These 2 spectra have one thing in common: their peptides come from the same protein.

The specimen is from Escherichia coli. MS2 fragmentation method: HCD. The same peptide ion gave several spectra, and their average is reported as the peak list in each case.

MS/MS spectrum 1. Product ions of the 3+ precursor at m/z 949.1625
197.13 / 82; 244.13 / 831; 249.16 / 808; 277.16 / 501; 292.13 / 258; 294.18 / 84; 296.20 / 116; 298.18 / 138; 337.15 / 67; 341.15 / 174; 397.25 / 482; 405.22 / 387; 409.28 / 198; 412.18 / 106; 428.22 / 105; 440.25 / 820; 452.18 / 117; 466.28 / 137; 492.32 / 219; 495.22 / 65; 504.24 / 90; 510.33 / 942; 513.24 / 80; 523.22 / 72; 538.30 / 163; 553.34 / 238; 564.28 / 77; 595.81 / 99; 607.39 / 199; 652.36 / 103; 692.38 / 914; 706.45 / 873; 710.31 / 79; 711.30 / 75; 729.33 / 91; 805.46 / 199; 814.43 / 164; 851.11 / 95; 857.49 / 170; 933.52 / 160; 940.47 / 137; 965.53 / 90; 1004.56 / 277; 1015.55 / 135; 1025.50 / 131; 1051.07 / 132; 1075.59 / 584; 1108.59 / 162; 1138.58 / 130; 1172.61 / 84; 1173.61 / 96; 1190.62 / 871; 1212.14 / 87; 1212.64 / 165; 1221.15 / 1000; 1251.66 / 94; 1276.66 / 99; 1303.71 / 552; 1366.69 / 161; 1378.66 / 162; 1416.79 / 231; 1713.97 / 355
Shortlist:
  LYQPQDATTNPSLILN(deam)AAQIPEYRK - 99%
Explained peaks:
mz,ion
249.16,a2
277.16,b2
292.13,int(YQ)
298.18,int(PSL)
341.15,int(PQD)
405.22,b3
412.18,int(PQDA)
466.28,y3
513.24,int(PQDAT)
538.30,y9(2+)
595.81,y10(2+)
652.36,y11(2+)
692.38,y5
805.46,y6
814.43,y22(3+)
857.49,y15(2+)
933.52,y7
1004.56,y8
1015.55,y18(2+)
1051.07,y19(2+)
1075.59,y9
1108.59,y20(2+)
1172.61,y21(2+)
1173.61,y10-NH3
1190.62,y10
1212.14,y22-H2O(2+)
1212.64,y22-NH3(2+)
1221.15,y22(2+)
1276.66,y23-NH3(2+)
1303.71,y11
1416.79,y12
1713.97,y15

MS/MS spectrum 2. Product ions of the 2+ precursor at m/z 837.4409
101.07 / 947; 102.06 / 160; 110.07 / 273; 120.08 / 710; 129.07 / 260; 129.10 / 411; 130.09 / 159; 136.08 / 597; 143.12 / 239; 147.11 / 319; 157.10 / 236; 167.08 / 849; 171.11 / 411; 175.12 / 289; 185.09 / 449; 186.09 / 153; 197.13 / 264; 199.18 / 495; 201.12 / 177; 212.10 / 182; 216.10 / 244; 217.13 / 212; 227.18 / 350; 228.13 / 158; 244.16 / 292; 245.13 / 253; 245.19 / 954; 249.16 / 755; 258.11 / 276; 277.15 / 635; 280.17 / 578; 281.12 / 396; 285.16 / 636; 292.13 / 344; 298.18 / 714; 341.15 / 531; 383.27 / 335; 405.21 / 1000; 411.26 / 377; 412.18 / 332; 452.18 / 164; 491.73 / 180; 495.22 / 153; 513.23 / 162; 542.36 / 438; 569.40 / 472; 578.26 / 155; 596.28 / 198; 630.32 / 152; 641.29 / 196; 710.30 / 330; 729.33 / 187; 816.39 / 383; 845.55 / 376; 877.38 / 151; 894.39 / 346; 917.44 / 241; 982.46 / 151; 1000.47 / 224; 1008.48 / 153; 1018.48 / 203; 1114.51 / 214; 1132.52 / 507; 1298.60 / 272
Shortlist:
  LYQPQDATTNPSLIL - 99%
Explained peaks:
mz,ion
101.07,imm Q
136.08,imm Y
227.18,y2-H2O
245.19,y2
249.16,a2
277.15,b2
280.17,int(PSL-H2O)
298.18,int(PSL)
341.15,int(PQD)
405.21,b3
411.26,int(PSLI)
412.18,int(PQDA)
513.23,int(PQDAT)
542.36,y5
630.32,b5
816.39,b7
917.44,b8
1000.47,b9-H2O
1018.48,b9
1114.51,b10-H2O
1132.52,b10
1298.60,b12-H2O

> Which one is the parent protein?
Transaldolase B (talB, P0A870).

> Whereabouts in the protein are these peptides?
LYQPQDATTNPSLIL (26-40), LYQPQDATTNPSLILNAAQIPEYRK (26-50).

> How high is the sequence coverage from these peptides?
The peptides include 25 of the 317 residues of the protein (8%).